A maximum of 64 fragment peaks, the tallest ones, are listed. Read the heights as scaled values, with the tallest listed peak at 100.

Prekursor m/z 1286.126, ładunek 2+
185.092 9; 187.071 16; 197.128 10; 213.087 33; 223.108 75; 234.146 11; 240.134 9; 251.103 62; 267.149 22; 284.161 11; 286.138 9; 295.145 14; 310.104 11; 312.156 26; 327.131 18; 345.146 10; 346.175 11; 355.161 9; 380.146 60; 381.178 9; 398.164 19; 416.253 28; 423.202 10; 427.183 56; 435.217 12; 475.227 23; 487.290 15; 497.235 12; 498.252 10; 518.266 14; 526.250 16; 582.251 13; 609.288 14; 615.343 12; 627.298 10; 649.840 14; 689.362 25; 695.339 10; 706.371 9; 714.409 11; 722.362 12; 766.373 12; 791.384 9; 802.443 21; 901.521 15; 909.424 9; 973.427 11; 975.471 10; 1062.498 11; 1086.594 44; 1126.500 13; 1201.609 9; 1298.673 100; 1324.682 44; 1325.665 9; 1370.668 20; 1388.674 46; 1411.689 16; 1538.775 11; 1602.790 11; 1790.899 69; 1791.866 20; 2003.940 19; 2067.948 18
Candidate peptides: {"GEVSAPDVDVTLPSVEM[+15.9949]DVQAPTAK": "90%"}
Elemental formula: C109H179N27O42S
Calculated mass: 2570.2422 Da
Matched intensity: 15%
Cleavages seen: 8 of 24
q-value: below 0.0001
Neutral mass: 2570.237 Da
Order not fixed by the main ion series: G1-E2, S4-V10, T11-L12, P13-D18, P22-K25
Peak identities:
185.092 9 (unknown); 187.071 16 (b2); 197.128 10 (unknown); 213.087 33 (unknown); 223.108 75 (unknown); 234.146 11 (unknown); 240.134 9 (unknown); 251.103 62 (unknown); 267.149 22 (unknown); 284.161 11 (unknown); 286.138 9 (b3); 295.145 14 (unknown); 310.104 11 (unknown); 312.156 26 (unknown); 327.131 18 (unknown); 345.146 10 (unknown); 346.175 11 (unknown); 355.161 9 (b4-18); 380.146 60 (unknown); 381.178 9 (unknown); 398.164 19 (unknown); 416.253 28 (y4); 423.202 10 (unknown); 427.183 56 (unknown); 435.217 12 (unknown); 475.227 23 (unknown); 487.290 15 (y5); 497.235 12 (unknown); 498.252 10 (unknown); 518.266 14 (unknown); 526.250 16 (unknown); 582.251 13 (unknown); 609.288 14 (unknown); 615.343 12 (y6); 627.298 10 (unknown); 649.840 14 (unknown); 689.362 25 (unknown); 695.339 10 (unknown); 706.371 9 (unknown); 714.409 11 (y7); 722.362 12 (unknown); 766.373 12 (unknown); 791.384 9 (unknown); 802.443 21 (unknown); 901.521 15 (unknown); 909.424 9 (unknown); 973.427 11 (unknown); 975.471 10 (unknown); 1062.498 11 (unknown); 1086.594 44 (unknown); 1126.500 13 (unknown); 1201.609 9 (unknown); 1298.673 100 (unknown); 1324.682 44 (unknown); 1325.665 9 (unknown); 1370.668 20 (y13-18); 1388.674 46 (y13); 1411.689 16 (unknown); 1538.775 11 (unknown); 1602.790 11 (y15); 1790.899 69 (unknown); 1791.866 20 (unknown); 2003.940 19 (unknown); 2067.948 18 (b20-17)

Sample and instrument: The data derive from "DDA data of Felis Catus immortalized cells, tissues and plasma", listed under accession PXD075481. Source species: Felis catus. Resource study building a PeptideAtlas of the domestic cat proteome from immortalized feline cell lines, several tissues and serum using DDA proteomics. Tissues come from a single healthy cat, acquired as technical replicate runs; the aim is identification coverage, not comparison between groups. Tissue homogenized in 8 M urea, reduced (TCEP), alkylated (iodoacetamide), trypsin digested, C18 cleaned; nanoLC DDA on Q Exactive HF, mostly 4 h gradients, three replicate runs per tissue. The sample: material: brain tissue; health: healthy. Proteolysis was carried out with trypsin. Run on Q Exactive HF, fragmented with HCD.